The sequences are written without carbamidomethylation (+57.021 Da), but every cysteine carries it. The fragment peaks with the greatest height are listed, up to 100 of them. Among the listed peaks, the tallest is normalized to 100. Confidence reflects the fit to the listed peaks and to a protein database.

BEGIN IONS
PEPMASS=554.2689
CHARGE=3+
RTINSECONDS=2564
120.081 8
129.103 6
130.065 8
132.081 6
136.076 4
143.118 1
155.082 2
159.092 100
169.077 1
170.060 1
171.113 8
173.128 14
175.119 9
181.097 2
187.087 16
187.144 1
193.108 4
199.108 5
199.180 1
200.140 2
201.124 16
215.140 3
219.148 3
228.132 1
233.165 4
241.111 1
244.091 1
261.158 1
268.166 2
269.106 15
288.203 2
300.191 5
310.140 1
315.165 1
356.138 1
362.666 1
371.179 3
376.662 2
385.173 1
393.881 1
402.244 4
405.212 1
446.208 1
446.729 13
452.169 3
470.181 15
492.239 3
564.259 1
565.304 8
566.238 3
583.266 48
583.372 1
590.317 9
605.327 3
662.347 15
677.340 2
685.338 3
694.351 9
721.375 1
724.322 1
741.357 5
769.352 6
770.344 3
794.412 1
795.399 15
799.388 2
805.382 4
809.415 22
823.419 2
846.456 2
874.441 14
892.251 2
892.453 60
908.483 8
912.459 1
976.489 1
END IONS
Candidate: HMSNLWPTEYNLR, 0.99
Modified residues: none
Formula: C74H109N21O21S
Error: +1.3 ppm
Matched intensity: 63%
Cleavages seen: 11 of 12
Protein's organism: Psylliodes chrysocephalus
Precursor neutral mass: 1659.785 Da
Matched peaks:
136.076  imm. Y
159.092  imm. W
171.113  int. PT-28
175.119  y1
181.097  int. PT-18
199.108  int. PT
200.140  int. NL-28
228.132  int. NL
241.111  a2
269.106  b2
288.203  y2
315.165  int. SNL
356.138  b3
376.662  b6-17^2
385.173  b6^2
402.244  y3
446.208  int. MSNL
446.729  y7^2
452.169  b4-18
470.181  b4
565.304  y4
566.238  b5-17
583.266  b5
694.351  y5
769.352  b6
795.399  y6
874.441  y7-18
892.453  y7

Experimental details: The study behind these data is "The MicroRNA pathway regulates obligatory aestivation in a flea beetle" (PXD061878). In terms of species, the sample is from Psylliodes chrysocephalus. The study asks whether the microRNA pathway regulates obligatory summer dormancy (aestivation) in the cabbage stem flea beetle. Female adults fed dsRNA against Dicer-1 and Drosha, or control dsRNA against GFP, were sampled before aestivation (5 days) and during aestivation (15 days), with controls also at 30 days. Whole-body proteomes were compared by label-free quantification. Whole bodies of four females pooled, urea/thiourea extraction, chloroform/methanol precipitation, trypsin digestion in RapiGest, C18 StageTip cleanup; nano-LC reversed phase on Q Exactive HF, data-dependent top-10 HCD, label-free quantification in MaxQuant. Proteins were cut into peptides with trypsin. For these spectra the fragmentation method was HCD.